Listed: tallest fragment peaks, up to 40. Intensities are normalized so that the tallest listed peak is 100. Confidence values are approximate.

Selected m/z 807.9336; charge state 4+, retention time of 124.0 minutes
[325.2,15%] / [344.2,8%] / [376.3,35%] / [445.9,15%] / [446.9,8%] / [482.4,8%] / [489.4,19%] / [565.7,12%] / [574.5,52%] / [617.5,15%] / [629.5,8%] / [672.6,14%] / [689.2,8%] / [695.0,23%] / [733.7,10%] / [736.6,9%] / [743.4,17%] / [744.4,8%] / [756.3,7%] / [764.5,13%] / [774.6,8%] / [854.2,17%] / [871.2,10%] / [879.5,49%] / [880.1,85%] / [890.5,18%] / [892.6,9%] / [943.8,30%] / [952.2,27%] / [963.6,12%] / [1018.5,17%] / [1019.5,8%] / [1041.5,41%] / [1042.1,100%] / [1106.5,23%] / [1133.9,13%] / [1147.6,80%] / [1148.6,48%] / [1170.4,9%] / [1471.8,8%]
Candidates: {"[TMT6plex]-NPSTNFQEPVQPLTQQQVAQM[Oxidation]QLK[TMT6plex]": "99%"}
Error: +1.2 ppm
Bond coverage: 15 of 23
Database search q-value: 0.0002
From protein: Spermidine synthase (SRM, P19623)
Protein positions: 254-277
Species: Homo sapiens
Interpreted peaks: 1147.6 -> b8 | 574.5 -> b8²⁺ | 879.5 -> y13²⁺ | 1148.6 -> b8 isotope | 1041.5 -> y16²⁺ | 376.3 -> y1 | 943.8 -> y14²⁺ | 1106.5 -> y17²⁺ | 489.4 -> y2 | 890.5 -> b6 | 743.4 -> b5 | 1018.5 -> b7 | 445.9 -> b6²⁺ | 617.5 -> y3 | 672.6 -> b10²⁺ | 764.5 -> y4 | 1133.9 -> b18²⁺ | 963.6 -> y6 | 892.6 -> y5 | 736.6 -> b11²⁺ | 1170.4 -> y18²⁺ | 482.4 -> y6²⁺ | 774.6 -> y11²⁺ | 1019.5 -> b7 isotope | 344.2 -> b1 | 629.5 -> b4 | 744.4 -> b5 isotope | 1471.8 -> b11

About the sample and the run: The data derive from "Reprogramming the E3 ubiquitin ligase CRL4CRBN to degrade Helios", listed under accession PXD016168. The analysed material came from Homo sapiens. The sample: run type: fraction series; strain: Jurkat; material: cells; health: T-cell acute lymphoblastic leukemia cell line; time: 4 hours; tmt channels: vehicle (DMSO) x3, ALV1 1 µM, ALV2 1 µM; fraction: 7. Protease for the digest: trypsin. Setup: Orbitrap Fusion Lumos, CID. MS2 resolution: low (0.5 m/z tolerance).